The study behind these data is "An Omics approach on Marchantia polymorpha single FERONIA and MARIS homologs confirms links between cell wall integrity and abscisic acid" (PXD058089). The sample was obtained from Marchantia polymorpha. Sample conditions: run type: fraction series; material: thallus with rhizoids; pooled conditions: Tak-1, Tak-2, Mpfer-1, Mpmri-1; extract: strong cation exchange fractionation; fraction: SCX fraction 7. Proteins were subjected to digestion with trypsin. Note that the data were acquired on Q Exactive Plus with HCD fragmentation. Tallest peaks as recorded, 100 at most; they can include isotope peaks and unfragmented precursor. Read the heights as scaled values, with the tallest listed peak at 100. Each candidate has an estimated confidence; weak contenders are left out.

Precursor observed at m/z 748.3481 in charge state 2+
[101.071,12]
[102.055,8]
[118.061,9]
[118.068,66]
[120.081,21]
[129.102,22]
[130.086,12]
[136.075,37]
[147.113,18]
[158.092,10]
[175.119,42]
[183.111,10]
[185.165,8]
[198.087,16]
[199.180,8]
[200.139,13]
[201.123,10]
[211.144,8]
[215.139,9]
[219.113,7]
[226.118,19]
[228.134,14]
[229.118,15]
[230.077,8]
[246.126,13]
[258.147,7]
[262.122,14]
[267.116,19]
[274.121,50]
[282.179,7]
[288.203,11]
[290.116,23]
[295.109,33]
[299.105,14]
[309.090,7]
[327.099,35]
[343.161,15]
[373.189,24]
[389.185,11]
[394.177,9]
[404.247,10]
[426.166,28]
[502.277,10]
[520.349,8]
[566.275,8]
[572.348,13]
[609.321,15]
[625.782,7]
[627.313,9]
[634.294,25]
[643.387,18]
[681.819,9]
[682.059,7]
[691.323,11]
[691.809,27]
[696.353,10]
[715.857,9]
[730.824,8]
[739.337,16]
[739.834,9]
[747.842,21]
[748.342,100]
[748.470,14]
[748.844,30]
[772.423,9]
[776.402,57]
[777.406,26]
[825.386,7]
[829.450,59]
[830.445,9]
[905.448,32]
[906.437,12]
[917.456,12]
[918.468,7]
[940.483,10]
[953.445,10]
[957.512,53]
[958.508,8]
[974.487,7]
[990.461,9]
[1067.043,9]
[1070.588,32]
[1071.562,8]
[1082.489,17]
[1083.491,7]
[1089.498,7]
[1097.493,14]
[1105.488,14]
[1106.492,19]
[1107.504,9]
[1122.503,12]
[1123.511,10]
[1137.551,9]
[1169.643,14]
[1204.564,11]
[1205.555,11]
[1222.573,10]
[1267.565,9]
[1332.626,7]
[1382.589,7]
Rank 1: IDNAEQEYEKEK
Certainty: near certain
Alternatives: none
Modified residues: none
Precursor error: -1.5 ppm
Backbone bonds with an ion: 9 of 11
Source protein: RuBisCO large subunit-binding protein subunit beta, chloroplastic (AXG93_3040s1370, A0A176VZV5)
Taxon: Marchantia polymorpha
Cleavage: one end was not made by the enzyme
Marked peaks: 147.113 y1; 404.247 y3; 696.353 y5; 825.386 y6; 953.445 y7; 1082.489 y8; 1267.565 y10; 634.294 y10^2; 1382.589 y11; 691.809 y11^2; 229.118 b2; 343.161 b3; 129.102 y1-18; 130.086 y1-17; 258.147 y2-18; 625.782 y10-17^2; 201.123 a2; 739.337 parent-18^2; 748.342 parent^2; 101.071 Q immonium; 102.055 E immonium; 136.075 Y immonium; 739.834 parent-18^2 13C; 748.844 parent^2 13C; 1083.491 y8 13C